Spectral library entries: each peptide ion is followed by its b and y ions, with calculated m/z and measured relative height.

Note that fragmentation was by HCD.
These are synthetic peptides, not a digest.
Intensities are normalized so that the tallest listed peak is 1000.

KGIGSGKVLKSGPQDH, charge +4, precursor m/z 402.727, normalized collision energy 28
156.077/477 = y1,
186.124/185 = b2,
248.611/354 = y4++,
271.104/185 = y2,
277.122/139 = y5++,
299.208/46 = b3,
314.692/15 = b7++,
320.638/139 = y6++,
327.510/62 = y9+++,
356.229/77 = b4,
364.227/62 = b8++,
370.208/62 = y10+++,
371.564/31 = b12+++,
384.685/385 = y7++,
389.216/62 = y11+++,
399.162/77 = y3,
403.915/31 = b13+++,
418.226/62 = y12+++,
420.769/62 = b9++,
437.233/292 = y13+++,
441.227/508 = y8++,
443.261/62 = b5,
474.928/185 = y14+++,
484.816/77 = b10++,
484.944/62 = b15+++,
490.762/631 = y9++,
493.935/893 = y15+++,
496.215/292 = y4,
500.283/154 = b6,
553.237/292 = y5,
554.809/31 = y10++,
556.843/31 = b12++,
583.320/92 = y11++,
626.836/92 = y12++,
628.378/123 = b7,
640.269/585 = y6,
655.347/1000 = y13++,
768.363/154 = y7,
840.530/31 = b9,
881.448/77 = y8,
980.516/31 = y9

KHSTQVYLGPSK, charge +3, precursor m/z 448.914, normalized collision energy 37
147.113/150 = y1,
227.624/10 = b4++,
234.145/160 = y2,
266.161/140 = b2,
291.653/30 = b5++,
331.198/470 = y3,
341.188/30 = b6++,
353.193/60 = b3,
388.219/1000 = y4,
501.303/430 = y5,
582.299/140 = b5,
664.366/310 = y6,
681.368/120 = b6,
763.435/60 = y7,
844.431/30 = b7

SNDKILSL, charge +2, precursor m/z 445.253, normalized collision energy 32
132.102/580 = y1,
202.082/90 = b2,
219.134/310 = y2,
317.109/220 = b3,
445.204/240 = b4,
558.288/1000 = b5,
671.372/170 = b6,
758.404/240 = b7

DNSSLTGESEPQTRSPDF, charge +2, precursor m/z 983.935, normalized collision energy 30
230.077/160 = b2,
317.109/80 = b3,
378.166/150 = y3,
404.141/70 = b4,
465.198/60 = y4,
517.225/30 = b5,
618.273/110 = b6,
621.299/90 = y5,
675.294/30 = b7,
722.347/120 = y6,
782.368/130 = y14++,
804.337/40 = b8,
850.405/30 = y7,
947.458/1000 = y8,
1076.501/130 = y9,
1163.533/380 = y10,
1292.575/80 = y11,
1349.597/420 = y12,
1450.645/370 = y13,
1502.672/50 = b14,
1563.729/70 = y14,
1589.704/60 = b15,
1650.761/40 = y15